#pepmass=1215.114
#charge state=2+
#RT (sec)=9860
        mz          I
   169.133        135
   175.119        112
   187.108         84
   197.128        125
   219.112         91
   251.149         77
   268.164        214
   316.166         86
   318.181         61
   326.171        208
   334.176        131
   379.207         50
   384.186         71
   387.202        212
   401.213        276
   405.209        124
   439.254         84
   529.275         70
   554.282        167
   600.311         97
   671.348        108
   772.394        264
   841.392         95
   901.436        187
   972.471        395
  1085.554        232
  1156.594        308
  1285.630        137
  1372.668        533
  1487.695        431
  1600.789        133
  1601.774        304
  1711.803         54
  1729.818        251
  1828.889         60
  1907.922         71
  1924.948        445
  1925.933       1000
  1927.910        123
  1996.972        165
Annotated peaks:
- 175.119: y1
- 401.213: y3
- 529.275: y4
- 600.311: y5
- 671.348: y6
- 772.394: y7
- 901.436: y8
- 972.471: y9
- 1085.554: y10
- 1156.594: y11
- 1285.630: y12
- 1372.668: y13
- 1487.695: y14
- 1600.789: y15
- 1729.818: y16
- 1828.889: y17
- 1925.933: y18
- 1996.972: y19
- 187.108: b2
- 384.186: y3-NH3
- 1711.803: y16-H2O
- 1907.922: y18-H2O
- 268.164: b3-H2O
- 169.133: int. PV-CO
- 197.128: int. PV
- 219.112: int. FA
- 316.166: int. FAP
- 318.181: int. VFA
- 326.171: int. PVE
- 334.176: int. SVF
- 439.254: int. PVEL
- 554.282: int. PVELD
Best candidate: VSVFAPVELDSEALAETAAQPER
ID confidence: 0.99
Mods: none
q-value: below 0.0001
Precursor neutral mass: 2428.213 Da

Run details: This one is from Schistosoma mansoni. Conditions of this sample: material: male head; time: adult, 45 days after mouse infection; sex: male. Proteins were proteolysed with trypsin.